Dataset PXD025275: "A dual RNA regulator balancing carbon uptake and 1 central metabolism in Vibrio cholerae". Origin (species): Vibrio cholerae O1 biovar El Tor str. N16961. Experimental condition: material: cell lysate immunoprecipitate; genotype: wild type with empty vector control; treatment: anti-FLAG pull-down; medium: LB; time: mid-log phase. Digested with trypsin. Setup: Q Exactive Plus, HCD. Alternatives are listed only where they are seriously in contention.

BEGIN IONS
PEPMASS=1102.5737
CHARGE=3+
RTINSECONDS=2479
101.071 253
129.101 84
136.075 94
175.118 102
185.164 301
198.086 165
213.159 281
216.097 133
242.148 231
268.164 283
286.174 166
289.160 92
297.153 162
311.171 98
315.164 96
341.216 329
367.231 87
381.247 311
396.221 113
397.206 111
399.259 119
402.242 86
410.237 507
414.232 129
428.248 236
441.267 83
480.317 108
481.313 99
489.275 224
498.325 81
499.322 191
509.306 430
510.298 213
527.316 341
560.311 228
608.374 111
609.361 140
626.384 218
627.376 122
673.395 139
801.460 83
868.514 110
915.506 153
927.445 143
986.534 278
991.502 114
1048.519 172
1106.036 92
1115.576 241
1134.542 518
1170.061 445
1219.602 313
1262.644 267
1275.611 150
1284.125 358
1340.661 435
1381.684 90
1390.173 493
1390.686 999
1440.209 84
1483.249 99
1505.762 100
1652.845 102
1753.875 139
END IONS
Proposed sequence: VLQSVVIEVAGDDQVTFDKFEANQLASLNR
Confidence: 0.99
PTMs: none
Elemental formula: C145H233N39O49
Explained intensity: 74%
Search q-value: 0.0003
Organism: Vibrio cholerae
Assignments: [(101.071, "imm. Q"), (175.118, "y1"), (185.164, "a2"), (198.086, "QS-H2O internal"), (213.159, "b2"), (216.097, "QS internal"), (242.148, "LQ internal"), (268.164, "SVV-H2O internal"), (286.174, "SVV internal"), (289.160, "y2"), (297.153, "QSV-H2O internal"), (315.164, "QSV internal"), (341.216, "b3"), (399.259, "SVVI internal"), (402.242, "y3"), (410.237, "b4-H2O"), (414.232, "QSVV internal"), (428.248, "b4"), (441.267, "VVIE internal"), (489.275, "y4"), (499.322, "a5"), (509.306, "b5-H2O"), (527.316, "b5"), (560.311, "y5"), (608.374, "b6-H2O"), (609.361, "b6-NH3"), (626.384, "b6"), (673.395, "y6"), (801.460, "y7"), (868.514, "b8"), (986.534, "y9"), (1048.519, "y18++"), (1106.036, "y19++"), (1115.576, "y10"), (1134.542, "y20++"), (1170.061, "y21++"), (1219.602, "y22++"), (1262.644, "y11"), (1275.611, "y23-NH3++"), (1284.125, "y23++"), (1340.661, "y24++"), (1381.684, "y25-NH3++"), (1483.249, "y27++"), (1505.762, "y13"), (1652.845, "y14"), (1753.875, "y15")]